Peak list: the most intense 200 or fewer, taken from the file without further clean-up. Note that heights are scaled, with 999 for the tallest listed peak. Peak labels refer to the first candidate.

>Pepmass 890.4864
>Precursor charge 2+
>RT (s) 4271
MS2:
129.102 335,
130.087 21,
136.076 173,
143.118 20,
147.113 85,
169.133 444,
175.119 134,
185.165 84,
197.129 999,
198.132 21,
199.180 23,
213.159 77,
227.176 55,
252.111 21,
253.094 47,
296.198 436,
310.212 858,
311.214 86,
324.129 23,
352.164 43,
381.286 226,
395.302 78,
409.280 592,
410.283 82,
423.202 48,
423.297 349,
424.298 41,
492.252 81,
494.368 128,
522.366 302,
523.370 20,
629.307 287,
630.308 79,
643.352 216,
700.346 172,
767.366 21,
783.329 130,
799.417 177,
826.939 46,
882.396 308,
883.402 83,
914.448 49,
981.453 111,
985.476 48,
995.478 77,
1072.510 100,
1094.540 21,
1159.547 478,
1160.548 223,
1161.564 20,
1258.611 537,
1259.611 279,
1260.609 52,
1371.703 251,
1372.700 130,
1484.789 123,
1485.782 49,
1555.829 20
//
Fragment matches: 129.10 -> y1-H2O, 130.09 -> y1-NH3, 147.11 -> y1, 169.13 -> a2, 185.17 -> int(VL-CO), 197.13 -> b2, 198.13 -> b2 isotope, 199.18 -> int(LI-CO), 213.16 -> int(VL), 227.18 -> int(LI), 253.09 -> int(HD), 296.20 -> b3, 310.21 -> int(PVL), 311.21 -> int(PVL) isotope, 324.13 -> int(AHD), 352.16 -> int(HDV), 381.29 -> a4, 409.28 -> b4, 410.28 -> b4 isotope, 423.20 -> int(DVAH), 423.30 -> int(PVLI), 424.30 -> int(PVLI) isotope, 492.25 -> y4, 494.37 -> a5, 522.37 -> b5, 523.37 -> b5 isotope, 629.31 -> y5, 630.31 -> y5 isotope, 700.35 -> y6, 799.42 -> y7, 914.45 -> y8, 985.48 -> y9, 1072.51 -> y10, 1159.55 -> y11, 1160.55 -> y11 isotope, 1258.61 -> y12, 1259.61 -> y12 isotope, 1260.61 -> y12 2nd isotope, 1371.70 -> y13, 1372.70 -> y13 isotope, 1484.79 -> y14, 1485.78 -> y14 isotope
Best candidate: VPVLIVSSADVAHDVMK
Probability: 99%
Modified residues: none | Share of listed intensity explained: 85% | Bond coverage: 13 of 16 | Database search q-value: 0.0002 | Precursor neutral mass: 1778.958 Da | Order not fixed by the main ion series: V1-P2, D14-M16

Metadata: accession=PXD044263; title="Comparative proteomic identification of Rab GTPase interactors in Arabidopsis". This one is from Arabidopsis thaliana. Conditions of this sample: strain: Col-0; material: roots; treatment: naphthyl acetic acid; dose: 5 µM; time: 3 days after treatment (17 days growth); medium: 0.3x Murashige and Skoog, 1% sucrose, liquid; extract: anti-GFP co-immunoprecipitation of crosslinked microsomes. Protease: trypsin. The instrument in this experiment was Q Exactive.